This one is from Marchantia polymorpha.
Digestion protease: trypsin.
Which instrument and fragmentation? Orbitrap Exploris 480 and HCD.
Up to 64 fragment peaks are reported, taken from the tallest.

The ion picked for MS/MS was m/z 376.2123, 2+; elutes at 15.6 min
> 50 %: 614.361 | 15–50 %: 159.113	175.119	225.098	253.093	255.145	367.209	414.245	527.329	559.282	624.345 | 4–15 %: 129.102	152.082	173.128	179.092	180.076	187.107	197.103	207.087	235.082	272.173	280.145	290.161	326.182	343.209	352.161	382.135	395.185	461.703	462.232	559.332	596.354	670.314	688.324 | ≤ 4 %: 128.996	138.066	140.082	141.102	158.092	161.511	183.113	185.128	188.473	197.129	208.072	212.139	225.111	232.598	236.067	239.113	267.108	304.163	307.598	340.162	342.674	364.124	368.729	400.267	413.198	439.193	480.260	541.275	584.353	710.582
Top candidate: HSIAAPR
Confidence in the match: secure, 99%
Modifications: none
Chemical formula: C32H54N12O9
Calculated monoisotopic mass: 750.4137 Da
Error: -4.8 ppm
Matched intensity: 51%
Taxon: Marchantia polymorpha
Precursor neutral mass: 750.410 Da
Order not shown by the fragments: none
Fragment assignments: 158.092 = y1-NH3; 175.119 = y1; 185.128 = int. IA; 197.103 = a2; 207.087 = b2-H2O; 225.098 = b2; 255.145 = y2-NH3; 272.173 = y2; 326.182 = y3-NH3; 343.209 = y3; 367.209 = p-H2O²⁺; 414.245 = y4; 480.260 = b5; 527.329 = y5; 596.354 = y6-H2O; 614.361 = y6